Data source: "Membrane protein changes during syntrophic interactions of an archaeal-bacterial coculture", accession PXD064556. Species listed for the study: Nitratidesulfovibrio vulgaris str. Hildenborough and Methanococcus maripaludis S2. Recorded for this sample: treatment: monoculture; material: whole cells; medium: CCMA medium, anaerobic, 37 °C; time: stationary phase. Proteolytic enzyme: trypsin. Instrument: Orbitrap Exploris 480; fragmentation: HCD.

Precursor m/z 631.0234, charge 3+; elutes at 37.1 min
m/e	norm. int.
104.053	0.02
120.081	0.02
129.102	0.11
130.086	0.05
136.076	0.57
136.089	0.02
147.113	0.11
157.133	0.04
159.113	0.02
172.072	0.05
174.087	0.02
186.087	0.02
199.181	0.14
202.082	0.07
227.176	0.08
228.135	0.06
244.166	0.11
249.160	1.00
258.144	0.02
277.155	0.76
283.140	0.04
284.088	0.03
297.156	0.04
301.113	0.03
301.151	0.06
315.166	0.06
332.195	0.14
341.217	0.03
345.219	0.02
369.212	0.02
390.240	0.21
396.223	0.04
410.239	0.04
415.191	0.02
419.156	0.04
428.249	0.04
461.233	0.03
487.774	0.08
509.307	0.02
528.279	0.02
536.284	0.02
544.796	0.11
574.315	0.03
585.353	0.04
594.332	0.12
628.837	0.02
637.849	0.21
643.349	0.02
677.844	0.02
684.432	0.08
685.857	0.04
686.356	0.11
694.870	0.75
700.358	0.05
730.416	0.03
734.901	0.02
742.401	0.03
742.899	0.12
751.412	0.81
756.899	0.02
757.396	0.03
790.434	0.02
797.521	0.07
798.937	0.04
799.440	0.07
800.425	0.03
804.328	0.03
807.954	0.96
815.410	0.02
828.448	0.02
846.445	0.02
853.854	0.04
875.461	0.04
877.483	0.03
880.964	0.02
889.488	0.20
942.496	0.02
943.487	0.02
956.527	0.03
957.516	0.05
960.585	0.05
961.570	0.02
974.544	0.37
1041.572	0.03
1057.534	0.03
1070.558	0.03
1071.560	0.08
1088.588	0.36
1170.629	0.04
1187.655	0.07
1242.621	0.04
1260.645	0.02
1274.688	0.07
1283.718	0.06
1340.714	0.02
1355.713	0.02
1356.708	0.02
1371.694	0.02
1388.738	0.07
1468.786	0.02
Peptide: LYLLNSVNPFRLEGQK
Assignment confidence: 0.99
Molecular formula: C87H139N23O24
Mass error: +6.4 ppm
Bonds covered: 14 of 15
Protein match: Threonine synthase (thrC, Q6M0Y3)
Residues: 195-210
Fragment annotation:
147.113: y1
332.195: y3
461.233: y4
574.315: y5
730.416: y6
877.483: y7
974.544: y8
487.774: y8(2+)
1088.588: y9
544.796: y9(2+)
1187.655: y10
594.332: y10(2+)
1274.688: y11
637.849: y11(2+)
1388.738: y12
694.870: y12(2+)
751.412: y13(2+)
807.954: y14(2+)
889.488: y15(2+)
277.155: b2
390.240: b3
129.102: y1-18
130.086: y1-17
258.144: y2-17
315.166: y3-17
956.527: y8-18
957.516: y8-17
1071.560: y9-17
536.284: y9-17(2+)
1170.629: y10-17
628.837: y11-18(2+)
1371.694: y12-17
686.356: y12-17(2+)
742.401: y13-18(2+)
742.899: y13-17(2+)
799.440: y14-17(2+)
800.425: b14-17(2+)
249.160: a2
174.087: internal-NS-28
186.087: internal-GQ
199.181: internal-LL-28
202.082: internal-NS
227.176: internal-LL
228.135: internal-LN
283.140: internal-NSV-18
301.151: internal-NSV
341.217: internal-LLN
415.191: internal-NSVN
428.249: internal-LLNS
120.081: imm(F)
136.076: imm(Y)